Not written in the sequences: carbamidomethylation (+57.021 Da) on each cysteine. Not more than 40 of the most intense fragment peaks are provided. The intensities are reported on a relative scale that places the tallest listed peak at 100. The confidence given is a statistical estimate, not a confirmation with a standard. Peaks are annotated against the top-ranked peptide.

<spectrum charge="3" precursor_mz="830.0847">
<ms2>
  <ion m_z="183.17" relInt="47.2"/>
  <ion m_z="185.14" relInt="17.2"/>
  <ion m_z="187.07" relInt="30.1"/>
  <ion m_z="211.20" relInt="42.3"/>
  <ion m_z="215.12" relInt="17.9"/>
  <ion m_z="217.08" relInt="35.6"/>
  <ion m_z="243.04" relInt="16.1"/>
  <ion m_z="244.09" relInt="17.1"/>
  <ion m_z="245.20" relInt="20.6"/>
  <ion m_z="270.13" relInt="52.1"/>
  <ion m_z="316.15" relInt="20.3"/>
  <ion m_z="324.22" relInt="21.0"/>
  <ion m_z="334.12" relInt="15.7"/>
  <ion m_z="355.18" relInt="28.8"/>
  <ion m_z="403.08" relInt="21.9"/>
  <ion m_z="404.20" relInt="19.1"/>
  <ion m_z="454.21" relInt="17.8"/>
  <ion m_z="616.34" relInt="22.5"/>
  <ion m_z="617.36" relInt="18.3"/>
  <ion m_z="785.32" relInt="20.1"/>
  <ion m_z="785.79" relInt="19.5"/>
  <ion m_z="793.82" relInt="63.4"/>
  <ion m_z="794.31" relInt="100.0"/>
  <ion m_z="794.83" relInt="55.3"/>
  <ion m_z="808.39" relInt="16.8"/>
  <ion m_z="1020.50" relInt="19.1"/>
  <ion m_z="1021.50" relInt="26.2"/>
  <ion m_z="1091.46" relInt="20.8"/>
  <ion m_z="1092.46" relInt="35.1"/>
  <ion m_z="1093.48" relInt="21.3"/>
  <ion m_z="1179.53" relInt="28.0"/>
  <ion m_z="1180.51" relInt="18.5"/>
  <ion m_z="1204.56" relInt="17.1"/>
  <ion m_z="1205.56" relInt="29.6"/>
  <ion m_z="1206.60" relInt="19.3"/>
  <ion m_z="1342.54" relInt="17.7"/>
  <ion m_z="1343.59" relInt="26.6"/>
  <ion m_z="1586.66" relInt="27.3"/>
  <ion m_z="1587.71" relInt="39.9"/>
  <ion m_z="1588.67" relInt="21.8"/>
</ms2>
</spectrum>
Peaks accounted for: 808.39: y6, 1179.53: y9, 1342.54: y10, 1586.66: y12, 794.31: y12++, 187.07: b2, 334.12: b3, 211.20: b4++, 316.15: b3-H2O, 403.08: b4-H2O, 785.32: y12-NH3++ or y12-H2O++, 1180.51: y9 13C
Candidate: GEFSVVIGLPFYNQEQFEKEK (0.90)
PTMs: none
Theoretical neutral mass: 2487.2322 Da
Error: +0.0 ppm
Intensity explained: 32%
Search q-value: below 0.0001
Protein match: Uncharacterized protein (Tery_4593, Q10W05)
Position in protein: 128-148
Taxon: Trichodesmium erythraeum
Order not fixed by the main ion series: G1-E2, V5-L9, P10-F11, N13-E15, Q16-K21

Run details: Sample origin: Trichodesmium erythraeum IMS101. Proteins extracted, embedded in polyacrylamide tube gel, reduced, alkylated, trypsin digested, peptides extracted; label-free LC-MS/MS on Orbitrap Fusion. Conditions of this sample: strain: IMS101. Digest: trypsin. The experiment used Orbitrap Fusion as its mass spectrometer. MS2 resolution: low (0.5 m/z tolerance).